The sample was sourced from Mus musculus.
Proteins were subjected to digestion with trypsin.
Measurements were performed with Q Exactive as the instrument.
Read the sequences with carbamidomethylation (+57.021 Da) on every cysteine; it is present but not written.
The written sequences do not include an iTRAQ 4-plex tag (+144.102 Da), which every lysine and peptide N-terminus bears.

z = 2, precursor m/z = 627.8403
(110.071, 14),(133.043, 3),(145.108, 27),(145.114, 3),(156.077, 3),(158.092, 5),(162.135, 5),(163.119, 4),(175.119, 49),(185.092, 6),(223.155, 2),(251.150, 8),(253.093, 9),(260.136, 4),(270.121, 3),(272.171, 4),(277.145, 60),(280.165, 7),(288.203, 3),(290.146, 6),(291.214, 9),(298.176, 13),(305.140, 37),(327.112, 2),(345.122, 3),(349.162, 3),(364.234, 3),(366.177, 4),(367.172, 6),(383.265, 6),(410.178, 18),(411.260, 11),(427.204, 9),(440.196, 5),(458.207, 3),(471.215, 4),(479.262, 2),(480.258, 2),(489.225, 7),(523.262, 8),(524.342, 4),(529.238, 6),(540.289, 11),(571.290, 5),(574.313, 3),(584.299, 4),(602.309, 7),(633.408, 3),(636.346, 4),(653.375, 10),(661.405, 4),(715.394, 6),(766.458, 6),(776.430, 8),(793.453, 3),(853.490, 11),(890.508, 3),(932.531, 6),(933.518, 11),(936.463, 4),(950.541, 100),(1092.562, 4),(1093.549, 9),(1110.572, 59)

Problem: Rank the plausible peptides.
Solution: CPSIILHDR (almost certain, 99%)

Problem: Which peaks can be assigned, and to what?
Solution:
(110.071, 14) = imm(H),(133.043, 3) = imm(C(cam)),(145.108, 27) = whole tag,(145.114, 3) = ?,(156.077, 3) = ?,(158.092, 5) = y1-NH3,(162.135, 5) = ?,(163.119, 4) = ?,(175.119, 49) = y1,(185.092, 6) = PS internal,(223.155, 2) = LH-CO internal,(251.150, 8) = LH internal,(253.093, 9) = HD internal,(260.136, 4) = ?,(270.121, 3) = ?,(272.171, 4) = ?,(277.145, 60) = a1,(280.165, 7) = PSI-H2O internal,(288.203, 3) = ?,(290.146, 6) = y2,(291.214, 9) = ?,(298.176, 13) = PSI internal,(305.140, 37) = b1,(327.112, 2) = ?,(345.122, 3) = ?,(349.162, 3) = ?,(364.234, 3) = ILH internal,(366.177, 4) = LHD internal,(367.172, 6) = ?,(383.265, 6) = ?,(410.178, 18) = y3-NH3,(411.260, 11) = PSII internal,(427.204, 9) = y3,(440.196, 5) = ?,(458.207, 3) = ?,(471.215, 4) = b3-H2O,(479.262, 2) = ILHD internal,(480.258, 2) = ?,(489.225, 7) = b3,(523.262, 8) = y4-NH3,(524.342, 4) = PSIIL internal,(529.238, 6) = ?,(540.289, 11) = y4,(571.290, 5) = ?,(574.313, 3) = a4,(584.299, 4) = b4-H2O,(602.309, 7) = b4,(633.408, 3) = ?,(636.346, 4) = y5-NH3,(653.375, 10) = y5,(661.405, 4) = PSIILH internal,(715.394, 6) = b5,(766.458, 6) = y6,(776.430, 8) = ?,(793.453, 3) = ?,(853.490, 11) = y7,(890.508, 3) = ?,(932.531, 6) = y8-H2O,(933.518, 11) = y8-NH3,(936.463, 4) = ?,(950.541, 100) = y8,(1092.562, 4) = ?,(1093.549, 9) = ?,(1110.572, 59) = ?

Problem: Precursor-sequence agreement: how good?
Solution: Computed m/z 627.8409, giving -0.9 ppm error.

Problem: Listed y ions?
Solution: y1, y2, y3, y4, y5, y6, y7 and y8.

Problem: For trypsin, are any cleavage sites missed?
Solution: It has none.